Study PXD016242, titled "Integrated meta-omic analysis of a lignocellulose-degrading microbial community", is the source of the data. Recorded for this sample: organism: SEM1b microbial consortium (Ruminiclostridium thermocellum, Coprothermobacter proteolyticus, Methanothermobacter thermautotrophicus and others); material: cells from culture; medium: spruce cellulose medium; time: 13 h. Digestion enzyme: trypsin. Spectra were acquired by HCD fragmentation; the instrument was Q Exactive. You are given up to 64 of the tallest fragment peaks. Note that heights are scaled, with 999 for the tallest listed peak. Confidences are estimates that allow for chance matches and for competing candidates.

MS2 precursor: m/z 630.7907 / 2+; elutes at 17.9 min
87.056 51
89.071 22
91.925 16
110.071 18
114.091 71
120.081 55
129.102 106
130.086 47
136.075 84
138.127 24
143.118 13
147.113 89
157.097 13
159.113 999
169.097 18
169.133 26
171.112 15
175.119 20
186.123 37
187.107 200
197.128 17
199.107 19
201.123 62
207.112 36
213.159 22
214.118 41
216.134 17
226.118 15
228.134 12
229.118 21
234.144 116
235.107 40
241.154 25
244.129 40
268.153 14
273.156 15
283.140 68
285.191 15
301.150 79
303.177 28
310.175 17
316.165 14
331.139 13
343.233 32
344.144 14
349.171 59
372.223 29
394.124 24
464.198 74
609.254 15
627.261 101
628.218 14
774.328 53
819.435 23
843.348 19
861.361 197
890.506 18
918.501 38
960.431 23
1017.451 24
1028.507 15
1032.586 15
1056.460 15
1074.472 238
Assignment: SVGGVSFYDDSK (confident, 99%)
Chemical formula: C55H81N13O21
Theoretical neutral mass: 1259.5670 Da
Precursor error: -0.1 ppm
Matched intensity: 79%
Bonds covered: 10 of 11
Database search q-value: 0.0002
From protein: UDP-N-acetylmuramoylalanine--D-glutamate ligase (murD, B5Y8C5)
Species: Coprothermobacter proteolyticus
Precursor neutral mass: 1259.567 Da
Residues the ladder does not order: S1-V2
Peak assignments: 147.113: y1, 234.144: y2, 349.171: y3, 464.198: y4, 627.261: y5, 774.328: y6, 861.361: y7, 960.431: y8, 1017.451: y9, 1074.472: y10, 187.107: b2, 244.129: b3, 301.150: b4, 129.102: y1-H2O, 130.086: y1-NH3, 609.254: y5-H2O, 843.348: y7-H2O, 1056.460: y10-H2O, 169.097: b2-H2O, 226.118: b3-H2O, 283.140: b4-H2O, 159.113: a2, 216.134: a3, 273.156: a4, 157.097: int(VG), 207.112: int(SF-CO), 214.118: int(VGG), 235.107: int(SF), 394.124: int(YDD), 120.081: immonium F, 136.075: immonium Y